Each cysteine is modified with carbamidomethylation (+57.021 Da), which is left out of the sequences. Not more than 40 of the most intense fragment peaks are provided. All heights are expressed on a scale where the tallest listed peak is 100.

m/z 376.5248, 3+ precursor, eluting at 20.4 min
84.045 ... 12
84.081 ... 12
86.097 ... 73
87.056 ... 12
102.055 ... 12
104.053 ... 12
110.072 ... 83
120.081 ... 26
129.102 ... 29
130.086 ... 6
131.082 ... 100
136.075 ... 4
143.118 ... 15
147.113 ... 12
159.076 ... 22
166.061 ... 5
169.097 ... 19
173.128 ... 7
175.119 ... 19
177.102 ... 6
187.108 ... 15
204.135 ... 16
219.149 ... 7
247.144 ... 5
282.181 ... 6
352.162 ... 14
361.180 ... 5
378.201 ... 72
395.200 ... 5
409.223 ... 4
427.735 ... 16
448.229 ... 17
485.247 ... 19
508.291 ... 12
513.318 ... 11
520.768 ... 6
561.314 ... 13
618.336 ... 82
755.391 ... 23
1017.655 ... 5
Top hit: SADVHGIWSR
Confidence: 0.99
Mods: none
Error: +0.5 ppm
Source protein: Ubiquitin-like modifier-activating enzyme 6 (UBA6, A0AVT1)
Residues: 185-194
Organism: Homo sapiens
Observed mass: 1126.553 Da
Order not shown by the fragments: W8-S9
Annotated peaks: 175.119 is y1+; 448.229 is y3+; 561.314 is y4+; 618.336 is y5+; 755.391 is y6+; 378.201 is y6++; 427.735 is y7++; 485.247 is y8++; 520.768 is y9++; 159.076 is b2+; 131.082 is a2+; 352.162 is int. DVH; 86.097 is immonium L/I; 110.072 is immonium H

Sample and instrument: The sample was obtained from Homo sapiens. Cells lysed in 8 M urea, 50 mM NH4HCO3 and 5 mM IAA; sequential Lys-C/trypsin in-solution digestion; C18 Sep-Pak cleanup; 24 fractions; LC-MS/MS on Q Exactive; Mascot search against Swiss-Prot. Experimental condition: run type: fraction series; strain: Hep3B; material: cells; health: hepatocellular carcinoma; method: Q Exactive, data-dependent LC-MS/MS; fraction: fraction 5. Fragmentation by HCD.